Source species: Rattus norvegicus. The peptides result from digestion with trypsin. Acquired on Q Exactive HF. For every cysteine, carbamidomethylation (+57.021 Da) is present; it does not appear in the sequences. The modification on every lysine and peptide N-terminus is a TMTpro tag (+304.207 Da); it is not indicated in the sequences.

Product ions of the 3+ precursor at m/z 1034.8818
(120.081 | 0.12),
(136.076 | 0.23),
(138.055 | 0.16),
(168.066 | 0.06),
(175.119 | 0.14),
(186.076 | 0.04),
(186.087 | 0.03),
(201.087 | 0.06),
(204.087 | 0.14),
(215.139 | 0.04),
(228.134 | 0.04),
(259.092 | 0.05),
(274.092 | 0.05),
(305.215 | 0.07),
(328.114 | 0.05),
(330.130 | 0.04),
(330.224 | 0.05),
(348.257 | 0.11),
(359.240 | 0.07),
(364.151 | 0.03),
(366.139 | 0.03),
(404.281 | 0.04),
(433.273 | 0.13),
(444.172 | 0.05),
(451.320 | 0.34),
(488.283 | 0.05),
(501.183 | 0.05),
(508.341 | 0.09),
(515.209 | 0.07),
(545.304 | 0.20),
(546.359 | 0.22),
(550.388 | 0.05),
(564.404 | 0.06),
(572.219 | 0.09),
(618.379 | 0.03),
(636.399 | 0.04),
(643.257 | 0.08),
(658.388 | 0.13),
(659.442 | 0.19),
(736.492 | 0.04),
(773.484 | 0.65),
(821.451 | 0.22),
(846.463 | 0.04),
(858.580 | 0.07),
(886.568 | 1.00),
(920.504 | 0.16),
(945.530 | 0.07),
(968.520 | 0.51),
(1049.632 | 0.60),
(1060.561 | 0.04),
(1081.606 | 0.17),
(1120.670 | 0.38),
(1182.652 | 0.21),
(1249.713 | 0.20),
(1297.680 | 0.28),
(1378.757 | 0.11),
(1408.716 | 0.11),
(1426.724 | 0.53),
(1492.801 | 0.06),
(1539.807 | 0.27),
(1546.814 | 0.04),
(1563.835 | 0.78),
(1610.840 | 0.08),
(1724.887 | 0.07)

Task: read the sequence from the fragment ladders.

Precursor: m/z 1034.8818; charge: 3+; neutral mass: 3101.624 Da.

In the y series, reading runs from the C-terminus and begins at water plus a proton (19.018):
y1 175.119: +156.101 = R
y3 359.240: +184.121 = a mass that would fit A + L/I
y4 488.283: +129.043 = E
y5 545.304: +57.021 = G
y6 658.388: +113.084 = L/I
y7 821.451: +163.063 = Y
y8 968.520: +147.069 = F
y9 1081.606: +113.086 = L/I
y10 1182.652: +101.046 = T
y11 1297.680: +115.028 = D
y12 1426.724: +129.044 = E
y13 1539.807: +113.083 = L/I
y14 1610.840: +71.033 = A
y15 1724.887: +114.047 = N
Interval from the last y ion to the full peptide (MH+): 1377.74 = an unread stretch

From the N-terminus, the b series, with one proton (1.007) as its origin:
b1 433.273: +432.266 = Q with the terminal +304.21
b2 546.359: +113.086 = L/I
b3 659.442: +113.083 = L/I
b4 773.484: +114.042 = N
b5 886.568: +113.084 = L/I
b6 1049.632: +163.064 = Y
b7 1120.670: +71.038 = A
b8 1249.713: +129.043 = E
b9 1378.757: +129.044 = E
b10 1492.801: +114.044 = N
b11 1563.835: +71.034 = A

These singly charged ions give only part of the sequence: QLLNLYAEENALEDTLFYLGE(184.121 Da)R. Mass does not tell L from I, so L stands for either.

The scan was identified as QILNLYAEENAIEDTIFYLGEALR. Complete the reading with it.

184.121: AL, 184.121 by calculation
Whole peptide: calculated 3101.625 Da, measured 3101.624.

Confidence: almost certain
Identified fragments: b5 = 886.57, b11 = 1563.84, b4 = 773.48, b6 = 1049.63, y12 = 1426.72, y8 = 968.52, b7 = 1120.67, y11 = 1297.68, y13 = 1539.81, immonium Y = 136.08, b2 = 546.36, y7 = 821.45, y10 = 1182.65, b8 = 1249.71, y5 = 545.30, b3 = 659.44, y9 = 1081.61, y1 = 175.12, y6 = 658.39, b1 = 433.27, immonium F = 120.08, b9 = 1378.76, y12-H2O = 1408.72, y14 = 1610.84, y15 = 1724.89, intact tag = 305.22, y3 = 359.24, int. AE = 201.09, b10 = 1492.80, y4 = 488.28, int. EE = 259.09, int. AEEN = 444.17, int. LN = 228.13, int. AEE = 330.13, int. TI = 215.14, b11-NH3 = 1546.81, int. NA = 186.09, int. YAE = 364.15